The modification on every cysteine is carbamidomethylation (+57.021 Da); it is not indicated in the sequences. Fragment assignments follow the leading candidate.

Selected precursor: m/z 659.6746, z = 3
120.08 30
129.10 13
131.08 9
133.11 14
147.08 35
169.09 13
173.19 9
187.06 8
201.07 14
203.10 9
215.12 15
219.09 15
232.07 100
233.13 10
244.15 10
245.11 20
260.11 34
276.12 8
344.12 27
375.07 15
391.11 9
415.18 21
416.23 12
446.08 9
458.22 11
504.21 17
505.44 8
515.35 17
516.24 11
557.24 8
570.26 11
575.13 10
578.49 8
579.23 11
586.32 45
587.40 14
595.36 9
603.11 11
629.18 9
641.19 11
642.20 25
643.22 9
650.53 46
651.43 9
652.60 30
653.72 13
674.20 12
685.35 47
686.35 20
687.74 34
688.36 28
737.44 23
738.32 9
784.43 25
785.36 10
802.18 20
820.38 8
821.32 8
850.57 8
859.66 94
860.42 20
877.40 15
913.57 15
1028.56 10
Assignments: {"y1 +K": 147.08, "y3 +LR": 416.23, "y4 +V": 515.35, "y5 +A": 586.32, "y6 +V": 685.35, "y7 +V": 784.43, "y8 +E": 913.57, "y9 +D": 1028.56, "y11^2+ +FQ": 652.60, "y12^2+ +A": 688.36, "y13^2+ +V": 737.44, "y14^2+ +E": 802.18, "y15^2+ +D": 859.66, "b2 +CV": 260.11, "b3 +D": 375.07, "b4 +E": 504.21, "b6 +VA": 674.20, "b7 +F": 821.32, "y1-H2O": 129.10, "y15-H2O^2+": 850.57, "a2": 232.07, "immonium F": 120.08, "y5 isotope": 587.40, "y6 isotope": 686.35, "y7 isotope": 785.36}
Candidate: CVDEVAFQDEVVAVLRK (confidence 0.99)
Mods: only the fixed ones | Molecular formula: C86H141N23O28S | Calculated mass: 1976.0037 Da | Mass error: -0.9 ppm | Bonds covered: 14 of 16 | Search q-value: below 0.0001 | From protein: Replication factor C subunit 4 (Rfc4, Q99J62) | Residues: 48-64 | Protein's organism: Mus musculus | Precursor neutral mass: 1976.002 Da | Stretches of unproven order: C1-V2, L15-R16

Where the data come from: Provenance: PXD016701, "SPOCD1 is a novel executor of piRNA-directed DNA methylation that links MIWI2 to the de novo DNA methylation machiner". Source organism: Mus musculus. Recorded for this sample: material: foetal testis; time: embryonic day 16.5; genotype: Spocd1 HA-tagged (Spocd1HA/+); treatment: benzonase; extract: anti-HA immunoprecipitation. Digested with trypsin. Instrument: Orbitrap Fusion Lumos; fragmentation: HCD. Fragment masses are of low resolution, good to about 0.5 m/z.